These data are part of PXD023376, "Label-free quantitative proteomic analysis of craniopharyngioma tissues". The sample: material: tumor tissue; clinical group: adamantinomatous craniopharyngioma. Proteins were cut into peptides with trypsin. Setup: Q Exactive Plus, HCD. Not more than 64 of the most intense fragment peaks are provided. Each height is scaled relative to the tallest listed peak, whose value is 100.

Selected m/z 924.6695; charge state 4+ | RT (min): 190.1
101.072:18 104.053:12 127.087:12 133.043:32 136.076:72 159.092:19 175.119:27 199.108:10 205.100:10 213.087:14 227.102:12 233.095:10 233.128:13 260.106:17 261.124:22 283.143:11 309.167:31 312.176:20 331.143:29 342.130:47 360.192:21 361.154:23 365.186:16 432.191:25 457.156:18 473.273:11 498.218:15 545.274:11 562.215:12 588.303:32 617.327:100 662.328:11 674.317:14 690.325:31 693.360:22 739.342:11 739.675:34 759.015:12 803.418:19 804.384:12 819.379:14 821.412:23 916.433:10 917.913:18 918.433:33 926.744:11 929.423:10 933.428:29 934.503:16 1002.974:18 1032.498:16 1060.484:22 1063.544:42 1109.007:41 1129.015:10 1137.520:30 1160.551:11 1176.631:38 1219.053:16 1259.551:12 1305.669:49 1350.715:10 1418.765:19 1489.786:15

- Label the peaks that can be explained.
  y5 617.327
imm(Y) 136.076
internal DPE 342.130
y19++ 1109.007
y19+++ 739.675
b8 918.433
internal PYVLD 588.303
imm(C(cam)) 133.043
b6 690.325
y5++ 309.167
y20++ 1137.520
b3 331.143
y8 933.428
y1 175.119
internal PY 261.124
y18++ 1060.484
internal PYV 360.192
y2 312.176
imm(W) 159.092
b7 803.418
y15++ 917.913
imm(Q) 101.072
internal DPED 457.156
y17++ 1002.974
internal MQ 260.106
y21++ 1219.053
y9 1032.498
internal PN(deam)GLD 498.218
internal DP 213.087
y7 819.379
internal PY-CO 233.128
internal PE 227.102
internal PEDYG 562.215
imm(M) 104.053
b11 1259.551
a6 662.328
y12++ 739.342
y24+++ 926.744
y10 1160.551
internal PYVL 473.273
internal PE-CO 199.108
y20-NH3++ 1129.015

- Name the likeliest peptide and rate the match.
  LGC(cam)PYVLDPEDYGPN(deam)GLDIEWMQVNSDPAHHR
Assignment confidence: 98%
Other candidates: none found

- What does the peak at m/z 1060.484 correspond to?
  Assignment for m/z 1060.484: y18++, i.e. the last 18 residues (NGLDIEWMQVNSDPAHHR), charge 2+.